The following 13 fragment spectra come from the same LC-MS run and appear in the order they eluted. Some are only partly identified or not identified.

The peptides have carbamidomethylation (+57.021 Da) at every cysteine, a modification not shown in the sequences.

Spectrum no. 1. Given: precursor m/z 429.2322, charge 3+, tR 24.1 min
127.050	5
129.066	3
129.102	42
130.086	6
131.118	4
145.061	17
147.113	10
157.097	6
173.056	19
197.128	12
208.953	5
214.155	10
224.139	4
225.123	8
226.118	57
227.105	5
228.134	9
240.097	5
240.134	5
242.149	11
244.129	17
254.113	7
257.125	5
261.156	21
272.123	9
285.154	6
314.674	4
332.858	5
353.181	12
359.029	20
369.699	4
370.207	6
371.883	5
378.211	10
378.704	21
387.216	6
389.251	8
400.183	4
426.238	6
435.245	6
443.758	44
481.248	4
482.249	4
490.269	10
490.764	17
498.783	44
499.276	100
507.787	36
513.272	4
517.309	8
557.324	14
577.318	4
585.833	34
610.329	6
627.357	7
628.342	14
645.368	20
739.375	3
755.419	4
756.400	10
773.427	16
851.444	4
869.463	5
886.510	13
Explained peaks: y1-18 = 129.102, y1-17 = 130.086, a2 = 145.061, y1 = 147.113, internal GV = 157.097, b2 = 173.056, internal QL-28 = 214.155, internal VQ = 228.134, internal QL = 242.149, a3 = 244.129, b3-18 = 254.113, internal QQ = 257.125, y2 = 261.156, b3 = 272.123, internal GVQ = 285.154, y5-17(2+) = 314.674, internal QLQ = 370.207, y9(3+) = 371.883, y6-17(2+) = 378.704, y6(2+) = 387.216, y3 = 389.251, b4 = 400.183, y7-17(2+) = 435.245, y7(2+) = 443.758, y8-17(2+) = 499.276, y8(2+) = 507.787, y4 = 517.309, y9(2+) = 557.324, y10-17(2+) = 577.318, y10(2+) = 585.833, y5-17 = 628.342, y5 = 645.368, y6-17 = 756.400, y6 = 773.427, y7 = 886.510
Candidate: N[Deamidated]GVQLQQQKNK
Confidence in the match: 99%

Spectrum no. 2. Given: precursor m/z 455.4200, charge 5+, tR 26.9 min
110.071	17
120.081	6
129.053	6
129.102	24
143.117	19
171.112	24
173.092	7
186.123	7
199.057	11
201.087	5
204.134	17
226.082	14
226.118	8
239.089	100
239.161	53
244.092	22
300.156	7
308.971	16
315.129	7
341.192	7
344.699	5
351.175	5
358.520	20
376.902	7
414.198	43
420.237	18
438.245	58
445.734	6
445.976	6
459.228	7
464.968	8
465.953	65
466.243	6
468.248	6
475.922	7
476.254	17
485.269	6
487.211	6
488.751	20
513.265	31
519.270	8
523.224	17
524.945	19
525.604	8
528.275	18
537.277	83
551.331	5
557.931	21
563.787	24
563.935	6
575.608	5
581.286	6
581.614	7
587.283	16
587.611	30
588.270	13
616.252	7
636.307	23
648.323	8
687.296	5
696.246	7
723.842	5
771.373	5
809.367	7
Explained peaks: immonium H = 110.071, y1-18 = 129.102, a2 = 143.117, b2 = 171.112, y2-18 = 186.123, y2 = 204.134, b3 = 300.156, internal AEN = 315.129, y3 = 341.192, y6(2+) = 344.699, y10(3+) = 358.520, b4 = 414.198, y4-18 = 420.237, y4 = 438.245, a5 = 485.269, y9(2+) = 488.751, b5 = 513.265, internal PSSNH = 523.224, y10-18(2+) = 528.275, y10(2+) = 537.277, y5 = 551.331, y15(3+) = 563.935, y16(3+) = 587.611, internal PSSNHI = 636.307, y13(2+) = 723.842
Candidate: VAENVADKN[Deamidated]EEPSSNHIPHGK
Confidence in the match: 98%

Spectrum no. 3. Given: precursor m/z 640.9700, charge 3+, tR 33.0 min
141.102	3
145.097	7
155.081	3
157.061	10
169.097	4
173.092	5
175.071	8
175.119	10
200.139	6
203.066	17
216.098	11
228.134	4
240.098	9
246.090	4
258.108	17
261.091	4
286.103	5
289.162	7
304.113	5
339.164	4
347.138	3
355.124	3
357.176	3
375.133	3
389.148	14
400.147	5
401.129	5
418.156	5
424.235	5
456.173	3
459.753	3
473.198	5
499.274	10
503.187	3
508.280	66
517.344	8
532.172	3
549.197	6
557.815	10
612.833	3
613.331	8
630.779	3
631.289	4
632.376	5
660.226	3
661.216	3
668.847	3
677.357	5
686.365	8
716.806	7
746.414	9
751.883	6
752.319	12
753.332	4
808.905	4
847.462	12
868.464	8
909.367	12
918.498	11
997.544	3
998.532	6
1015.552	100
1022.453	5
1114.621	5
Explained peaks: internal PA-28 = 141.102, internal AT-28 = 145.097, internal AT-18 = 155.081, internal PA = 169.097, internal AT = 173.092, a2 = 175.071, y1 = 175.119, y3-17(2+) = 200.139, b2 = 203.066, internal TN = 216.098, internal QV = 228.134, internal EQ-18 = 240.098, internal NM = 246.090, internal EQ = 258.108, internal ME = 261.091, b3-18 = 286.103, b3 = 304.113, internal EQV-18 = 339.164, internal TNM = 347.138, internal EQV = 357.176, internal NME = 375.133, internal MEQ = 389.148, b4-18 = 400.147, b4-17 = 401.129, b4 = 418.156, y7(2+) = 424.235, y8(2+) = 459.753, y9-18(2+) = 499.274, y9(2+) = 508.280, y4 = 517.344, b5-17 = 532.172, b5 = 549.197, y10(2+) = 557.815, y11-18(2+) = 612.833, y11-17(2+) = 613.331, y5 = 632.376, b6-18 = 660.226, b6-17 = 661.216, y12-18(2+) = 677.357, y12(2+) = 686.365, y6 = 746.414, y13(2+) = 751.883, y14(2+) = 808.905, y7 = 847.462, y8 = 918.498, y9-18 = 997.544, y9-17 = 998.532, y9 = 1015.552, y10 = 1114.621
Candidate: SDTNMEQVPATNDTIKR picked at isotope +1
Confidence in the match: 90%

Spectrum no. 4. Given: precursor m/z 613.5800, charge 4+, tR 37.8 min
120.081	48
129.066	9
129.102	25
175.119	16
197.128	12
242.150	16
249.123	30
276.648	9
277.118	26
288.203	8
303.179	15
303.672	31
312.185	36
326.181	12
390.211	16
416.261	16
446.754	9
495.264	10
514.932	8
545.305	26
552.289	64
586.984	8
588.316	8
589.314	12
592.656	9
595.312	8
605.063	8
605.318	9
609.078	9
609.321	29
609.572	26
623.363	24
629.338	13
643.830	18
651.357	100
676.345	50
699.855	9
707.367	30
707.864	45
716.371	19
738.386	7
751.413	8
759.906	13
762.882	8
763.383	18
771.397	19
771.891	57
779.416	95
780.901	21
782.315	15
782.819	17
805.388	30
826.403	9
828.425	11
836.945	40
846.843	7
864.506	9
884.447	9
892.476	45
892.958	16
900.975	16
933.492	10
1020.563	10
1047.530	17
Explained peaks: y1 = 175.119, a2 = 197.128, internal QL = 242.150, b5(2+) = 276.648, y2 = 288.203, b6(2+) = 326.181, b7(2+) = 390.211, y3 = 416.261, b8(2+) = 446.754, b4 = 495.264, y4 = 545.305, b5 = 552.289, y9(2+) = 588.316, b15(3+) = 592.656, precursor-18(4+) = 609.078, precursor-17(4+) = 609.321, precursor-17(4+) 13C = 609.572, a6 = 623.363, y10-17(2+) = 643.830, b6 = 651.357, y5 = 676.345, y11-18(2+) = 707.367, y11-17(2+) = 707.864, y11(2+) = 716.371, b13(2+) = 759.906, y12-18(2+) = 771.397, y12-17(2+) = 771.891, b7 = 779.416, y6 = 805.388, y13-17(2+) = 828.425, y13(2+) = 836.945, y14(2+) = 900.975, y7 = 933.492, b9 = 1020.563, y8 = 1047.530
Candidate: [Gln->pyro-Glu]-QLRNGVQLQQQKNKEMEQLR
Confidence in the match: 90%

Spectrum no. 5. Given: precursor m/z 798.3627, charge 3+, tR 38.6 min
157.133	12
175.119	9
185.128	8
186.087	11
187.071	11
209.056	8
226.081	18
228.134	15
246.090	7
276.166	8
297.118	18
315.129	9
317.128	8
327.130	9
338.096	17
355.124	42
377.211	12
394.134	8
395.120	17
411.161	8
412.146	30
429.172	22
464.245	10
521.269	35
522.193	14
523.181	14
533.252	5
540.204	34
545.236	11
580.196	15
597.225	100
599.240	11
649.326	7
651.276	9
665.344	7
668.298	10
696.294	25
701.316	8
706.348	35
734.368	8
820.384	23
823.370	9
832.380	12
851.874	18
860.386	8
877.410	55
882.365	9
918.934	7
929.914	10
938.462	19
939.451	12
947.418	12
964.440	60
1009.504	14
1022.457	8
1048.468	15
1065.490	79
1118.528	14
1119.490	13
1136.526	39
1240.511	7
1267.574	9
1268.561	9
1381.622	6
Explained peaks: y1 = 175.119, internal GQ = 186.087, internal EG = 187.071, b2-17 = 226.081, internal IN = 228.134, internal NM = 246.090, y2 = 276.166, internal EGQ-18 = 297.118, internal EGQ = 315.129, internal NMA = 317.128, b3-17 = 355.124, y3 = 377.211, b4-18 = 411.161, b4-17 = 412.146, b4 = 429.172, y4 = 464.245, y5 = 521.269, y11(2+) = 533.252, b5-17 = 540.204, b6-17 = 597.225, y6 = 649.326, b7-17 = 696.294, y7 = 706.348, y8 = 820.384, y17-17(2+) = 832.380, y9-17 = 860.386, y9 = 877.410, b9-17 = 882.365, y19(2+) = 918.934, y10-17 = 947.418, y10 = 964.440, y11-17 = 1048.468, y11 = 1065.490, y12-18 = 1118.528, y12-17 = 1119.490, y12 = 1136.526, b12-17 = 1240.511, y13 = 1267.574, y14 = 1381.622
Candidate: QNEGQGVGEINMATSGNGQGSTTR
Confidence in the match: 99%

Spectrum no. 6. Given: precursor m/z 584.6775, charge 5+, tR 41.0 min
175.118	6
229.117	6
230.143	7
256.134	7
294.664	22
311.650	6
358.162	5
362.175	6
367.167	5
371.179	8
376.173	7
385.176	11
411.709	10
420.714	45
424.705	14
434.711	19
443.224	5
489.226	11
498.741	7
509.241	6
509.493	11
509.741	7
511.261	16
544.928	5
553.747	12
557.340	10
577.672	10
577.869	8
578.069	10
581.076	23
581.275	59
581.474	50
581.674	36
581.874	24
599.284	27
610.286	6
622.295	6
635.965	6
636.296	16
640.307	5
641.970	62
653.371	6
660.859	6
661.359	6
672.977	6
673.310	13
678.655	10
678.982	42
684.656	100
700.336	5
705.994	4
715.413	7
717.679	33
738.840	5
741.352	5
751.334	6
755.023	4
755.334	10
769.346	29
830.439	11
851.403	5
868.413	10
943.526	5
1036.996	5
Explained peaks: y1 = 175.118, internal EV = 229.117, y3(2+) = 230.143, b4(2+) = 256.134, y4(2+) = 294.664, b5-18(2+) = 311.650, internal EEV = 358.162, b6-18(2+) = 376.173, b6(2+) = 385.176, y6(2+) = 424.705, b7(2+) = 434.711, y7(2+) = 489.226, b8(2+) = 498.741, b4 = 511.261, y12(3+) = 544.928, y8(2+) = 553.747, precursor-18(5+) = 581.076, precursor-17(5+) = 581.275, precursor-17(5+) 13C = 581.474, precursor-17(5+) 13C2 = 581.674, precursor-17(5+) 13C3 = 581.874, y13(3+) = 599.284, y9(2+) = 610.286, b5-18 = 622.295, b5 = 640.307, y14(3+) = 641.970, y15(3+) = 684.656, y5-17 = 700.336, y16(3+) = 717.679, y11(2+) = 738.840, a6 = 741.352, b6-18 = 751.334, b6 = 769.346, b7 = 868.413
Candidate: [Gln->pyro-Glu]-QKRDEEVQQYREQLEEMEERQR
Confidence in the match: 99%

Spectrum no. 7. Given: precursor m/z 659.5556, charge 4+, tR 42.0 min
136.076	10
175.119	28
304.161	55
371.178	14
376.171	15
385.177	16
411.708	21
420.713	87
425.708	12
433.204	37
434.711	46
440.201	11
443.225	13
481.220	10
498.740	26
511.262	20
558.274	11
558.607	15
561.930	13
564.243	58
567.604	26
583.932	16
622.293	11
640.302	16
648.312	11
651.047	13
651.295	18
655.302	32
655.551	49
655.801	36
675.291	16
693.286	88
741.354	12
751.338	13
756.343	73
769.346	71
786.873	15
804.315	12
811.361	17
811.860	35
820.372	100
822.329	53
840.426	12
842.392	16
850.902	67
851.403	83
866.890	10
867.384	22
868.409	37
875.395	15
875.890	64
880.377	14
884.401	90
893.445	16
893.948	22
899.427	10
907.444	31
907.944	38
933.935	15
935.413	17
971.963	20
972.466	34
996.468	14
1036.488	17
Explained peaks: immonium Y = 136.076, y1 = 175.119, y2 = 304.161, b6-18(2+) = 376.171, b6(2+) = 385.177, b7-18(2+) = 425.708, y3 = 433.204, b7(2+) = 434.711, b8(2+) = 498.740, b4 = 511.262, y4 = 564.243, b13(3+) = 567.604, b5-18 = 622.293, b5 = 640.302, b15(3+) = 648.312, precursor-17(4+) = 655.302, precursor-17(4+) 13C = 655.551, precursor-17(4+) 13C2 = 655.801, y5 = 693.286, a6 = 741.354, b6-18 = 751.338, y11(2+) = 756.343, b6 = 769.346, b12(2+) = 786.873, y6-18 = 804.315, y12-18(2+) = 811.361, y12-17(2+) = 811.860, y12(2+) = 820.372, y6 = 822.329, b13-17(2+) = 842.392, b13(2+) = 850.902, b13(2+) 13C = 851.403, b7 = 868.409, y13-18(2+) = 875.395, y13-17(2+) = 875.890, y13(2+) = 884.401, b14(2+) = 907.444, b14(2+) 13C = 907.944, y14(2+) = 933.935, y7 = 935.413, b15(2+) = 971.963, b15(2+) 13C = 972.466, b8 = 996.468, b16(2+) = 1036.488
Candidate: [Gln->pyro-Glu]-QKRDEEVQQYREQLEEMEER
Confidence in the match: 99%

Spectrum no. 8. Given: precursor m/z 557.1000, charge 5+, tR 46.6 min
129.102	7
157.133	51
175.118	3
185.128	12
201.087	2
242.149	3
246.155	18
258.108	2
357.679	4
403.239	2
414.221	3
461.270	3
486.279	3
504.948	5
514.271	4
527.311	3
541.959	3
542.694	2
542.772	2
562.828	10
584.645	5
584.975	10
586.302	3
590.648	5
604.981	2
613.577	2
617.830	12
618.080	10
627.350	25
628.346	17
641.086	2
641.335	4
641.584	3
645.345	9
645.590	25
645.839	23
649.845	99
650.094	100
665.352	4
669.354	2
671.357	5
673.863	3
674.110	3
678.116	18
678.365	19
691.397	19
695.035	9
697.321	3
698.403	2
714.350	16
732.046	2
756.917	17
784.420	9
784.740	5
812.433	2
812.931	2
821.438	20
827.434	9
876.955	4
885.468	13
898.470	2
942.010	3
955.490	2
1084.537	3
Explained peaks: a2 = 157.133, y1 = 175.118, b2 = 185.128, y2 = 246.155, y12(3+) = 461.270, y13(3+) = 504.948, internal QRTQ = 514.271, y9(2+) = 527.311, y23(5+) = 542.694, y10(2+) = 562.828, y15(3+) = 590.648, y11(2+) = 627.350, y16(3+) = 628.346, y17(3+) = 671.357, y12(2+) = 691.397, y18(3+) = 695.035, y13(2+) = 756.917, y14-18(2+) = 812.433, y14-17(2+) = 812.931, y14(2+) = 821.438, y15-17(2+) = 876.955, y15(2+) = 885.468, b8 = 898.470, y16(2+) = 942.010
Candidate: ALQRTQAEIQEMKEALRPLQAEAR picked at isotope +1
Confidence in the match: 90%

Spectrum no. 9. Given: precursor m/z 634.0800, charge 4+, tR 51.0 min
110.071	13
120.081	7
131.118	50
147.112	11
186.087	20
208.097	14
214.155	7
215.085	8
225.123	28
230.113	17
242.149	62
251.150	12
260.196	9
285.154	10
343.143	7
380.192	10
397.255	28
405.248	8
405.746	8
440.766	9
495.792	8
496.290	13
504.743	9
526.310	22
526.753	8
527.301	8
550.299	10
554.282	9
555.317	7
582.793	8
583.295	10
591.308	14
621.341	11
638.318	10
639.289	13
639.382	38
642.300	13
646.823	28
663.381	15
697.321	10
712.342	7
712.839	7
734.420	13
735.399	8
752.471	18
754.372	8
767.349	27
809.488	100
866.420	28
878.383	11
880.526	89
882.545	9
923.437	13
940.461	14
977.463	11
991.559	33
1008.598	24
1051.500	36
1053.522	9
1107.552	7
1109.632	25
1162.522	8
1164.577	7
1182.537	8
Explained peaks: immonium H = 110.071, y1 = 147.112, internal QG = 186.087, a2 = 214.155, b2-17 = 225.123, internal TQ = 230.113, b2 = 242.149, internal HI = 251.150, y2 = 260.196, internal QVG = 285.154, internal LEH = 380.192, y3 = 397.255, y7(2+) = 405.248, y7(2+) 13C = 405.746, y8(2+) = 440.766, y9-18(2+) = 495.792, y9-18(2+) 13C = 496.290, b9(2+) = 504.743, b10(2+) = 554.282, y10(2+) = 555.317, b11(2+) = 582.793, b11(2+) 13C = 583.295, b12-17(2+) = 638.318, y5 = 639.382, b12(2+) = 646.823, b13(2+) = 712.342, b13(2+) 13C = 712.839, y6 = 752.471, b7 = 767.349, y7 = 809.488, y8 = 880.526, y9-17 = 991.559, b10 = 1107.552, y10 = 1109.632, b11 = 1164.577
Candidate: LQGEMAHIQVGQMTQAGLLEHLK picked at isotope +1
Confidence in the match: 90%

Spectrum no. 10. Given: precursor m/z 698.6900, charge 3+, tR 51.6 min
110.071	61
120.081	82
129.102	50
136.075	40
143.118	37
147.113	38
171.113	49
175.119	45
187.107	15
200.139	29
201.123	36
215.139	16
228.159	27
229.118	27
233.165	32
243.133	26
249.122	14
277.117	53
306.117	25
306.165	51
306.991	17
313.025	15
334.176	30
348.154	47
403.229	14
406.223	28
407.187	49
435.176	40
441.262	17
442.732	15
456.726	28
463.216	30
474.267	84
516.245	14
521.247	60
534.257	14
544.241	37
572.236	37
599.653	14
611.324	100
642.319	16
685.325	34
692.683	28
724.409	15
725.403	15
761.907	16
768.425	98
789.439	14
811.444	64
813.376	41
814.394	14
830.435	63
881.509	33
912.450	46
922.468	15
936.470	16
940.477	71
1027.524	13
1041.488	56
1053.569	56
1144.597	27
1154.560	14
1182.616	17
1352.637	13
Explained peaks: immonium H = 110.071, internal AV-28 = 143.118, internal AV = 171.113, y1 = 175.119, internal SL = 201.123, internal EI-28 = 215.139, internal VE = 229.118, internal EI = 243.133, y5(2+) = 306.165, y3 = 403.229, y7(2+) = 406.223, b6(2+) = 407.187, b3 = 435.176, b7(2+) = 456.726, y4 = 474.267, b8(2+) = 521.247, a4 = 544.241, b4 = 572.236, y15(3+) = 599.653, y5 = 611.324, b10(2+) = 642.319, b5 = 685.325, precursor-18(3+) = 692.683, y6 = 724.409, y13(2+) = 761.907, y7 = 811.444, b6 = 813.376, y14(2+) = 830.435, b7 = 912.450, y8-18 = 922.468, y8 = 940.477, b8 = 1041.488, y9 = 1053.569, b9 = 1154.560, y10 = 1182.616, b11-18 = 1352.637
Candidate: [Gln->pyro-Glu]-QWHHLQVEIESLHAVER
Confidence in the match: 99%

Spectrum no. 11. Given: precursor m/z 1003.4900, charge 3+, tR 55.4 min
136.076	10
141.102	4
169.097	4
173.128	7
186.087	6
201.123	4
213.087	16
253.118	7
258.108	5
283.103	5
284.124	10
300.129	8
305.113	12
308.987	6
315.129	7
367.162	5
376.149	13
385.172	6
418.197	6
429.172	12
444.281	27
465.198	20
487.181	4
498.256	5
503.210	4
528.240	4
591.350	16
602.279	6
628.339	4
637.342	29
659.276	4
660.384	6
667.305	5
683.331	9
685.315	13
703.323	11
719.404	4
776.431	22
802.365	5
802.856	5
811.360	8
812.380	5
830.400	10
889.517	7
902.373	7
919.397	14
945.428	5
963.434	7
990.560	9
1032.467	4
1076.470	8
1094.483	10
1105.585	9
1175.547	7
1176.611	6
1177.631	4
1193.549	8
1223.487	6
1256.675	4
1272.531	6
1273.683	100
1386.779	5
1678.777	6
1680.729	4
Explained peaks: immonium Y = 136.076, internal PA-28 = 141.102, internal PA = 169.097, a2 = 173.128, internal GQ = 186.087, b2 = 201.123, internal QE = 258.108, internal PAD = 284.124, internal GQE = 315.129, internal PADT = 385.172, y4 = 444.281, internal PADTL = 498.256, y5 = 591.350, b6 = 602.279, y12-18(2+) = 628.339, y12(2+) = 637.342, b7-18 = 685.315, b7 = 703.323, y6 = 719.404, y7 = 776.431, y8 = 889.517, b9-18 = 945.428, b9 = 963.434, y9 = 990.560, b10-18 = 1076.470, b10 = 1094.483, y10 = 1105.585, b11-18 = 1175.547, y11 = 1176.611, b11 = 1193.549, y12 = 1273.683, y13 = 1386.779
Candidate: TVGTQDTPYMVN[Deamidated]GQEIPADTLGQFPSIK
Confidence in the match: 45%
Runners-up: TVGTQDTPYMVNGQEIPADTLGQFPSIK picked at isotope +1, 45%; TVGTQDTPYMVNGQ[Deamidated]EIPADTLGQFPSIK, 10%

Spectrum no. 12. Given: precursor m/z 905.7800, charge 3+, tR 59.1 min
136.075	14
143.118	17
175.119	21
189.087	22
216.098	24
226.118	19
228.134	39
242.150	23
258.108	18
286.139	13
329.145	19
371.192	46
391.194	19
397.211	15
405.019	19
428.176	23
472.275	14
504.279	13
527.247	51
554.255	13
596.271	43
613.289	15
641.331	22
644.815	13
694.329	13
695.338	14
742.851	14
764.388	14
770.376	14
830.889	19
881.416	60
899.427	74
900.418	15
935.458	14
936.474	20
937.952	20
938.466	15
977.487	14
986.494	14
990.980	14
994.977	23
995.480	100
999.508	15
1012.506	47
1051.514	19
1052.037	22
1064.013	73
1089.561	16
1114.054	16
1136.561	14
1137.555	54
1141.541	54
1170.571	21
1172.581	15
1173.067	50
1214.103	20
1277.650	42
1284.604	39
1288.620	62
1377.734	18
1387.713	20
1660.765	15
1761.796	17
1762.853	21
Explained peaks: y1 = 175.119, internal TS = 189.087, internal NI = 228.134, b3 = 242.150, internal EAG = 258.108, internal GEV = 286.139, b4 = 371.192, y3 = 391.194, y4 = 504.279, b7-17 = 596.271, b7 = 613.289, y5 = 641.331, y10(2+) = 644.815, y6 = 770.376, y14(2+) = 830.889, y15(2+) = 881.416, y7 = 899.427, b10-17 = 936.474, y16(2+) = 937.952, y17(2+) = 994.977, y8-17 = 995.480, y8 = 1012.506, y18(2+) = 1051.514, y9 = 1141.541, y21(2+) = 1172.581, y10 = 1288.620, y14 = 1660.765, y15 = 1761.796
Candidate: AGIEAGNINITSGEVFEIEEHISER picked at isotope +1
Confidence in the match: 85%

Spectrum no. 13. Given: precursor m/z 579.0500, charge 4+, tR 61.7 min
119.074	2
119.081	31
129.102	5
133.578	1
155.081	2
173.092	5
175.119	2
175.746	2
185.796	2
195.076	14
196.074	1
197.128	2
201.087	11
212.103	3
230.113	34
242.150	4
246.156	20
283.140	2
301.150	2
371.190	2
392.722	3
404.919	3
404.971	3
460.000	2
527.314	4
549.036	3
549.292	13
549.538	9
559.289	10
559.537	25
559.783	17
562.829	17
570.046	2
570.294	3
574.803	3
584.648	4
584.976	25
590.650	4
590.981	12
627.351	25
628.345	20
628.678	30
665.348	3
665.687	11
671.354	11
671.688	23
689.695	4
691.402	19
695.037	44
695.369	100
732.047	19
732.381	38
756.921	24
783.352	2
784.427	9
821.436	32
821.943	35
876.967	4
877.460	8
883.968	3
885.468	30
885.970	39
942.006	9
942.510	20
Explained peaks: internal AE-28 = 173.092, y1 = 175.119, internal AE = 201.087, b2-18 = 212.103, b2 = 230.113, internal LQ = 242.150, y2 = 246.156, b3-18 = 283.140, b3 = 301.150, y7(2+) = 392.722, y9(2+) = 527.314, y10(2+) = 562.829, precursor-17(4+) = 574.803, y15(3+) = 590.981, y11(2+) = 627.351, y16(3+) = 628.678, y17(3+) = 671.688, y12(2+) = 691.402, y18(3+) = 695.369, y13(2+) = 756.921, b7-18 = 783.352, y7 = 784.427, y14(2+) = 821.436, y14(2+) 13C = 821.943, y15-18(2+) = 876.967, y15-17(2+) = 877.460, y15(2+) = 885.970, y16(2+) = 942.510
Candidate: TQAEIQ[Deamidated]EMKEALRPLQAEAR
Confidence in the match: 90%
Runners-up: TQAEIQEMKEALRPLQAEAR picked at isotope +1, 10%

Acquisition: The analysed material came from Homo sapiens. The enzyme used for digestion was trypsin. The data were collected using HCD fragmentation.